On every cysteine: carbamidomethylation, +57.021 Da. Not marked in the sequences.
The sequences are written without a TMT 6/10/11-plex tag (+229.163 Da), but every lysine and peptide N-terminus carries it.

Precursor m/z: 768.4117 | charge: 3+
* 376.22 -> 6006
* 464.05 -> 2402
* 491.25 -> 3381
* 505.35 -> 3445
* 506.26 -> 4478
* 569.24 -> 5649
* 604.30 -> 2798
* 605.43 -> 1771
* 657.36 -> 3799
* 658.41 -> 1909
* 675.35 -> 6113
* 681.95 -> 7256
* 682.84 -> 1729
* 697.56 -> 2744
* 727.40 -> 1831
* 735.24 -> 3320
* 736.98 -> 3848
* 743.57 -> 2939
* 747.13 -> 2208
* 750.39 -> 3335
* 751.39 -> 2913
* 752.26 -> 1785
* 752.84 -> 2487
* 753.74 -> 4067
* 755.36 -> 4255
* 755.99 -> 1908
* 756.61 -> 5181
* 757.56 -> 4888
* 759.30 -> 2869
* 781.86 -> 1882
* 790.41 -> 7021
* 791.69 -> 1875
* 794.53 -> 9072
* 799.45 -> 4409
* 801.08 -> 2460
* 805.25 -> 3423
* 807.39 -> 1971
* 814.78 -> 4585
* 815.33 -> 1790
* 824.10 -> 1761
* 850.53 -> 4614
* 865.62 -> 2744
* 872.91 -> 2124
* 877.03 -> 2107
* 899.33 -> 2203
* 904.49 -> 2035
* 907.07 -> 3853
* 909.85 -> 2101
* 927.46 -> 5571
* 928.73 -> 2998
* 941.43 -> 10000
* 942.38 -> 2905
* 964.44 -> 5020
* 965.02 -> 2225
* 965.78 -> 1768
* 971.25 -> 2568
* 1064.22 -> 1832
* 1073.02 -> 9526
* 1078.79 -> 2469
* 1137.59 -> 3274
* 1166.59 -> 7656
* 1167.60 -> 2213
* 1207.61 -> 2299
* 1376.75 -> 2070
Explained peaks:
941.43,b6
1166.59,b8
681.95,y10^2
790.41,y5
675.35,y4
376.22,y1
569.24,y8^2
927.46,y6
964.44,b15^2
850.53,b13^2
814.78,b12^2
755.36,y11^2
907.07,b14^2
491.25,y2
1137.59,y8
942.38,b6 13C
604.30,y3
1167.60,b8 13C
1376.75,b10
Proposed peptide: TGNYEFPQPLHDALDK
Confidence in the match: very high, 99%
Mods: only the fixed ones
Formula: C99[13C]8H161N23[15N]2O31
Precursor error: +5.8 ppm
Bond coverage: 9 of 15
Specificity: one end was not made by the enzyme

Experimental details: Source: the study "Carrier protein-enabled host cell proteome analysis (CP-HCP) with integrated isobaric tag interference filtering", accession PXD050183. Taxon: Escherichia coli. Recorded for this sample: strain: DH5-alpha; material: cell lysate digest; medium: LB broth. Enzyme: trypsin. Instrument = Orbitrap Fusion; fragmentation = CID. Low-resolution MS/MS; allow 0.5 m/z on fragment masses.